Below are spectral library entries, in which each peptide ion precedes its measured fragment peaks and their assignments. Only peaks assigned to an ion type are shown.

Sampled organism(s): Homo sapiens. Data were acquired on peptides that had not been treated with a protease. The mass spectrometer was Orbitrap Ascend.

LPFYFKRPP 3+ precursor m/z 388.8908
[1051.572]=1.00 (y8)
[807.452]=0.97 (y6)
[954.520]=0.68 (y7)
[644.388]=0.51 (y5)
[217.134]=0.43 (internal PF-CO)
[120.081]=0.27 (F immonium)
[245.129]=0.20 (internal PF)
[497.320]=0.19 (y4)
[136.076]=0.15 (Y immonium)
[283.145]=0.14 (internal FY-CO)
[213.124]=0.09 (y2)
[595.336]=0.08 (internal YFKR)
[408.192]=0.08 (internal PFY)
[369.225]=0.08 (y3)
[432.273]=0.05 (internal FKR)
[254.161]=0.03 (internal RP)
[311.139]=0.02 (internal FY)
[839.458]=0.02 (internal PFYFKR)
[322.698]=0.02 (y5²⁺)
[285.204]=0.02 (internal KR)
[183.149]=0.02 (a2)
[555.261]=0.02 (internal PFYF)
[116.071]=0.01 (y1)
[276.171]=0.01 (internal FK)
Estimated confidence: high, 99%

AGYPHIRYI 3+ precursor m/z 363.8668
[798.463]=1.00 (y6)
[701.409]=0.75 (y5)
[564.351]=0.32 (y4)
[136.076]=0.26 (Y immonium)
[193.098]=0.19 (internal GY-CO)
[235.119]=0.15 (internal PH)
[451.267]=0.10 (y3)
[110.071]=0.09 (H immonium)
[207.124]=0.03 (internal PH-CO)
[504.307]=0.02 (internal PHIR)
[509.777]=0.02 (y8²⁺)
[667.366]=0.01 (internal PHIRY)
[684.386]=0.01 (y5-NH3)
[270.192]=0.01 (internal IR)
[221.092]=0.01 (internal GY)
Estimated confidence: high, 99%